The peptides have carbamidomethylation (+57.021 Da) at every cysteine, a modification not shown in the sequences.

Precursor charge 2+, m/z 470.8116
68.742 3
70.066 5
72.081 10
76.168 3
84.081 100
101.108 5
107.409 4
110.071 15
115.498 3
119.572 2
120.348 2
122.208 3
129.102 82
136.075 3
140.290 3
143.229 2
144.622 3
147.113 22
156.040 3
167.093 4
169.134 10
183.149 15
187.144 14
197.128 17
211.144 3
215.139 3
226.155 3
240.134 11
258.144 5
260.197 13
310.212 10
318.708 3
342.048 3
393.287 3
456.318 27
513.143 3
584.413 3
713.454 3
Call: KVEKPVIK [0.99]
Modified residues: none; Monoisotopic mass: 939.6117 Da; Matched intensity: 67%; From protein: UPF0743 protein YCR087C-A (YCR087C-A, P37263); Location: 93-100; Order taken from the database: K1-V2, P5-V6
Peak identities:
68.742 3 ?
70.066 5 imm P
72.081 10 imm V
76.168 3 ?
84.081 100 imm K-NH3
101.108 5 a1
107.409 4 ?
110.071 15 ?
115.498 3 ?
119.572 2 ?
120.348 2 ?
122.208 3 ?
129.102 82 y1-H2O
136.075 3 ?
140.290 3 ?
143.229 2 ?
144.622 3 ?
147.113 22 y1
156.040 3 ?
167.093 4 ?
169.134 10 ?
183.149 15 ?
187.144 14 ?
197.128 17 ?
211.144 3 b2-NH3
215.139 3 ?
226.155 3 ?
240.134 11 ?
258.144 5 ?
260.197 13 y2
310.212 10 internal-PVI
318.708 3 ?
342.048 3 ?
393.287 3 ?
456.318 27 y4
513.143 3 ?
584.413 3 y5
713.454 3 y6

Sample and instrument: organism=Saccharomyces cerevisiae. Cells lysed by sonication in ProteaseMAX, reduced, alkylated, trypsin digested, desalted on Oasis HLB. Nano LC C18 (120 min gradient) on Q Exactive HF, DDA top 15. Sample conditions: medium: YPD. Proteins were cut into peptides with trypsin. What were the spectra measured on? Q Exactive HF.